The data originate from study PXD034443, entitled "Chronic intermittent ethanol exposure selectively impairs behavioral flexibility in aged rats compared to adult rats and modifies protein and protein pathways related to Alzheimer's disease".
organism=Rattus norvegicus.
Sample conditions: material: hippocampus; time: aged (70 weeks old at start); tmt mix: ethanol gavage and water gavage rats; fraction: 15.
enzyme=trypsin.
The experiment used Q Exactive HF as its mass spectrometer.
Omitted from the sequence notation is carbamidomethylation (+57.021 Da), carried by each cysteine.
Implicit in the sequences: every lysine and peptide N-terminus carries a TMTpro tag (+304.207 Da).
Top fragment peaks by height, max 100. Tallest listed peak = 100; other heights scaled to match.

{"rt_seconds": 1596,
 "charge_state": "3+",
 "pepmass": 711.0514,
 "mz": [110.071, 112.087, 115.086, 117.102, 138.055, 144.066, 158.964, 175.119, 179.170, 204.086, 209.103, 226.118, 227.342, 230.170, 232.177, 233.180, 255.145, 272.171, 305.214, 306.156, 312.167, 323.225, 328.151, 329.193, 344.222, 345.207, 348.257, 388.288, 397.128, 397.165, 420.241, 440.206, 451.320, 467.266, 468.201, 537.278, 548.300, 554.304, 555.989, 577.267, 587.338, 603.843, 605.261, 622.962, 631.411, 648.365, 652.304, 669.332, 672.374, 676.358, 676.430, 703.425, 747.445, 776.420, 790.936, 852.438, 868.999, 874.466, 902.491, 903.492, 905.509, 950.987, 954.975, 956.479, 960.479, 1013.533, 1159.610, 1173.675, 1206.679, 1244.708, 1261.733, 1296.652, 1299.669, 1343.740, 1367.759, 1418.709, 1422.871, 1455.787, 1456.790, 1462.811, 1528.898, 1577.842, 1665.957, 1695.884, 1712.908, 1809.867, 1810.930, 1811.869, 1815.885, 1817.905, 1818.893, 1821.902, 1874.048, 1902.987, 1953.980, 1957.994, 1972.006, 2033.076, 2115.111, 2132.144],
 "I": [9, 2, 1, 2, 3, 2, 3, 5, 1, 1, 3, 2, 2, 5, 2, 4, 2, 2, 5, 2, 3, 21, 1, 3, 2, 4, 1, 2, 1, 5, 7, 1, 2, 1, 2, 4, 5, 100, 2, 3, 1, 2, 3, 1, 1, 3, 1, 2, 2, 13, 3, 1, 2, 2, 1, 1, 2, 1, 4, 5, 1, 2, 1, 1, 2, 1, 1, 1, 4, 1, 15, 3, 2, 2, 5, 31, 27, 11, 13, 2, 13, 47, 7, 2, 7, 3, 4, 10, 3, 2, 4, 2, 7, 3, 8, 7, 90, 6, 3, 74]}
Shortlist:
- DQQPGEAKDPQGPR | 0.99
Formula: C78[13C]14H149N23[15N]4O30
Theoretical neutral mass: 2130.1315 Da
Intensity explained: 33%
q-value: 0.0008
Observed mass: 2130.132 Da
Order not fixed by the main ion series: P4-K8, P10-Q11
Fragment annotation: immonium R-NH3 = 112.09, y1 = 175.12, y2-NH3 = 255.15, y2 = 272.17, tag ion = 305.21, y3-NH3 = 312.17, y3 = 329.19, b1 = 420.24, y5-NH3 = 537.28, b2 = 548.30, y5 = 554.30, a3 = 648.37, y6-NH3 = 652.30, y6 = 669.33, b3 = 676.36, int PGEAKD = 902.49, y11 = 1455.79, y11 iso1 = 1456.79, b8 = 1462.81, b9 = 1577.84